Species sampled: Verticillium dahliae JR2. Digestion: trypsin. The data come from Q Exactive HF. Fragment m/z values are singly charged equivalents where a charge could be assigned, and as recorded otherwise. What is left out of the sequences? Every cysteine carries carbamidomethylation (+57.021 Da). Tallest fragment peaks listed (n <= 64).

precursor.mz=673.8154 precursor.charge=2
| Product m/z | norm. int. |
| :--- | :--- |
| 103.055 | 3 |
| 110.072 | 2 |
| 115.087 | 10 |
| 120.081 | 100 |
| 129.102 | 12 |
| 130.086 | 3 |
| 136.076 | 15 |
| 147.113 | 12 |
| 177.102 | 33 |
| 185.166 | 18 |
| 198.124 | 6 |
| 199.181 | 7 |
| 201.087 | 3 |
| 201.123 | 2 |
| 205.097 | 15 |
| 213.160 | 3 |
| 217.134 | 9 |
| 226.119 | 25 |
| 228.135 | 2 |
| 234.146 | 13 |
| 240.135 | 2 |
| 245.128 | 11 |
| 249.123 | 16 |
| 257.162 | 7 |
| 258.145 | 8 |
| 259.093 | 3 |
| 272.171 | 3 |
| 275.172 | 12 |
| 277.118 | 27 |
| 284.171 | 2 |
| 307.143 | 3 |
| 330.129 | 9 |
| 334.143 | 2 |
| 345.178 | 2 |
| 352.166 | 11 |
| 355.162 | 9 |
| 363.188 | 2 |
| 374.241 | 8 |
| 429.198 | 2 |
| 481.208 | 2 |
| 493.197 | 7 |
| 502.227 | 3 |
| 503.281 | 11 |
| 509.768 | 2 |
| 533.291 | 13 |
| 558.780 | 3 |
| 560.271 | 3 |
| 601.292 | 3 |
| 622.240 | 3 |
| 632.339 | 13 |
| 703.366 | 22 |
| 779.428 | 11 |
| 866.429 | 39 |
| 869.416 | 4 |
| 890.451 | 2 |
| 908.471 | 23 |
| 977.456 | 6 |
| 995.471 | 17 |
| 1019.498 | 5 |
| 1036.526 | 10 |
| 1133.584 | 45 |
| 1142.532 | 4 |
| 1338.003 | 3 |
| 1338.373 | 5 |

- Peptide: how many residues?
  Residue count: 11.

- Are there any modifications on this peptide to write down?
  None to report.

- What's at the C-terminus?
  Residue: lysine (K).

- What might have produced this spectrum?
  GFFEYAEEVQK, confident

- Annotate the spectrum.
  120.081 F immonium
129.102 y1-18
130.086 y1-17
136.076 Y immonium
147.113 y1
177.102 a2
201.087 internal-AE
205.097 b2
228.135 internal-VQ
249.123 internal-FE-28
257.162 y2-18
258.145 y2-17
259.093 internal-EE
275.172 y2
277.118 internal-FE
330.129 internal-AEE
352.166 b3
374.241 y3
429.198 internal-AEEV
481.208 b4
493.197 internal-EYAE
503.281 y4
703.366 y6
866.429 y7
977.456 y8-18
995.471 y8
1142.532 y9

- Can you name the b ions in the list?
  b2, b3 and b4.

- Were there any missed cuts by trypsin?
  No site was missed.